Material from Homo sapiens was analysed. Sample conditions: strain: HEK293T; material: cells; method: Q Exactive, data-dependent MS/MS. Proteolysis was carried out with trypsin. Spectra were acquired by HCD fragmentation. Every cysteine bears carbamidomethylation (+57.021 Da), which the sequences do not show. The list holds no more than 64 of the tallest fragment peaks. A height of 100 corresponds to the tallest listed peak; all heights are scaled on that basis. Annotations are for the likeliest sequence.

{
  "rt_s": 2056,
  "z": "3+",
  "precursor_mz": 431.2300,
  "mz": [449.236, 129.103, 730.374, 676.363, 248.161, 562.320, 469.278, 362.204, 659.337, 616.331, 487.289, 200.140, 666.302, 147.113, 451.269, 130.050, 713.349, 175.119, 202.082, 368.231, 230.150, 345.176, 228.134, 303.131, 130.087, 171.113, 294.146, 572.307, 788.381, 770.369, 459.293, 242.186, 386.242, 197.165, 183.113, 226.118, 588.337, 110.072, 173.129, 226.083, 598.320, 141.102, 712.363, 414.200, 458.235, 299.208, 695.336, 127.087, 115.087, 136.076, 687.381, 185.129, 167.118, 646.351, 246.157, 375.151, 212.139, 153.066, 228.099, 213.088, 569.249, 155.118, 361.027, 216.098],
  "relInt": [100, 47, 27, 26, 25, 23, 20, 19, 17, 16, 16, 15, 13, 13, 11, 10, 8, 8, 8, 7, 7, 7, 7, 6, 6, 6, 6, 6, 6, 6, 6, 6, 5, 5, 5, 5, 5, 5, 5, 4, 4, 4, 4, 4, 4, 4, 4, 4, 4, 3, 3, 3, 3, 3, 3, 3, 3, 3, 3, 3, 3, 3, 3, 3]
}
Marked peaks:
y1+ +K	147.113
y2+ +T	248.161
y3+ +N	362.204
y4+ +S	449.236
y5+ +I	562.320
y6+ +N	676.363
b2+ +KI	242.186
b3+ +G	299.208
b4+ +S	386.242
b5+ +T	487.289
b6+ +E	616.331
b7+ +N	730.374
y1-H2O+	129.103
y1-NH3+	130.087
y2-H2O+	230.150
y3-NH3+	345.176
y6-NH3+	659.337
y7-NH3+	788.381
b3-H2O++	141.102
b4-H2O+	368.231
b5-H2O+	469.278
b6-H2O+	598.320
b7-H2O+	712.363
b7-NH3+	713.349
a5+	459.293
a6+	588.337
parent++	646.351
internal IG	171.113
internal NI-CO	200.140
internal SN	202.082
internal NT	216.098
internal NI	228.134
internal SNT	303.131
internal GSTE	375.151
Ranking:
#1 KIGSTENISNTK, probability 0.90
Chemical formula: C53H94N16O21
Calculated mass: 1290.6779 Da
Intensity explained: 77%
Bonds covered: 10 of 11
Protein's organism: Homo sapiens
Residues whose order the peaks leave open: K1-I2